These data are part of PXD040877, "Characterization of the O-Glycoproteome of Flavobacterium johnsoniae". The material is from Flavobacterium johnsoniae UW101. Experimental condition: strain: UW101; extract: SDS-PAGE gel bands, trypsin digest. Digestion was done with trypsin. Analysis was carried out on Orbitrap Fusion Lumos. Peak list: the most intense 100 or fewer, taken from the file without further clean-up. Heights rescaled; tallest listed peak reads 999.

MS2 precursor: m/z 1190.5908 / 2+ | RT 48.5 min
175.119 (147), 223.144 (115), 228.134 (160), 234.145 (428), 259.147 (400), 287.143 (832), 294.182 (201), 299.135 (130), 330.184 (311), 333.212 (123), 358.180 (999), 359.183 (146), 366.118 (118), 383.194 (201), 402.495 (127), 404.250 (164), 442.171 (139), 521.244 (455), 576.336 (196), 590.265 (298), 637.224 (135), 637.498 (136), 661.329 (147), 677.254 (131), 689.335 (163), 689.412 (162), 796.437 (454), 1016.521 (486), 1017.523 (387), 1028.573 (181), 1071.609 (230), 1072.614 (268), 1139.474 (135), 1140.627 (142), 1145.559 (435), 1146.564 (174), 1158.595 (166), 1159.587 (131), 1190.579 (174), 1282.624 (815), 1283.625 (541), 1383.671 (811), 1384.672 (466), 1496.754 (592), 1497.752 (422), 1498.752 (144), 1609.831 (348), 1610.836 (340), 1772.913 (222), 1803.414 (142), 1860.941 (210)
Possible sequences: {"[Delta:H(2)C(2)]-M[Oxidation]LAYSYILTHEGYPTIFYR": "likely, 80%", "another sequence or form": "unlikely, 20%"}
Neutral mass: 2379.167 Da
Fragment ions: 175.12 y1; 796.44 y6; 1016.52 y8; 1145.56 y9; 1282.62 y10; 1383.67 y11; 1496.75 y12; 1609.83 y13; 1772.91 y14; 287.14 b2; 358.18 b3; 521.24 b4; 223.14 b2-CH4SO; 294.18 b3-CH4SO; 590.27 b5-H2O; 259.15 a2; 330.18 a3; 1158.60 precursor-CH4SO(2+); 359.18 b3 isotope; 1017.52 y8 isotope; 1146.56 y9 isotope; 1283.63 y10 isotope; 1384.67 y11 isotope; 1497.75 y12 isotope; 1498.75 y12 2nd isotope; 1610.84 y13 isotope